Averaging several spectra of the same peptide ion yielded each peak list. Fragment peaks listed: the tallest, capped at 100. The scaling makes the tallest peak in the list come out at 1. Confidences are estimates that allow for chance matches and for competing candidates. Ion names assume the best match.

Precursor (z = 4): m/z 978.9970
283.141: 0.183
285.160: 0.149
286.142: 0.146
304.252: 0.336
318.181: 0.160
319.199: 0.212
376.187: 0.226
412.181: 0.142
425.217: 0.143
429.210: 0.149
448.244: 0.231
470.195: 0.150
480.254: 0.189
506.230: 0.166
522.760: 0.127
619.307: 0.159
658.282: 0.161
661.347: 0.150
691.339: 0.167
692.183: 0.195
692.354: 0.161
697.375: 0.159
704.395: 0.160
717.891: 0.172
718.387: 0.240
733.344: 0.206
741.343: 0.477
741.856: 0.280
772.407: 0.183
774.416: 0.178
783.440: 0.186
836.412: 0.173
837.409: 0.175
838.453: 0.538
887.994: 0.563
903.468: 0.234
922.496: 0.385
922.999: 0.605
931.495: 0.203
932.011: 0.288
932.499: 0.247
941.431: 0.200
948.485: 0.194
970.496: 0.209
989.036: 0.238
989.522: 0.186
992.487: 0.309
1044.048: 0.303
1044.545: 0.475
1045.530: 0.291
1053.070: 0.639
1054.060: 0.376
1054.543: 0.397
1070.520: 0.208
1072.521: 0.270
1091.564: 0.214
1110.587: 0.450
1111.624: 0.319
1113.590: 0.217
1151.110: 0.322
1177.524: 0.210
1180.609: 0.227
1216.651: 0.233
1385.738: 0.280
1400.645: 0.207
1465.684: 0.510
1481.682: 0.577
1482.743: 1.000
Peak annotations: {"319.199": "y3 +ATK", "448.244": "y4 +E", "836.412": "y7 +QM[Oxidation]I", "1070.520": "y9 +SF", "1481.682": "y13", "741.343": "y13++", "480.254": "b4", "717.891": "b12++", "774.416": "b13++ +L", "838.453": "b14++ +Q", "887.994": "b15++ +V", "931.495": "b16++ +S", "1053.070": "b18++ +WG", "1151.110": "b20++ +PV", "1216.651": "b21++ +M", "948.485": "b25+++", "691.339": "y6-NH3", "772.407": "y7-CH4SO", "704.395": "b6-H2O", "922.496": "b16-H2O++", "922.999": "b16-NH3++", "1044.048": "b18-H2O++", "1044.545": "b18-NH3++", "283.141": "internal-PAN", "412.181": "internal-PANE", "425.217": "internal-PVMP", "718.387": "b12++ isotope", "741.856": "y13++ isotope", "837.409": "y7 isotope", "932.011": "b16++ isotope", "932.499": "b16++ 2nd isotope"}
Candidate sequences:
1. TLQHIETLITHFLQVSWGPVMPANESFQM[Oxidation]IEATK (confidence 85%)
Modifications: oxidation on M29
Molecular formula: C177H274N44O52S2
Calculated mass: 3911.9590 Da
Explained intensity: 49%
Species: Escherichia coli

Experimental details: Species of origin: Escherichia coli. The data were collected using HCD fragmentation.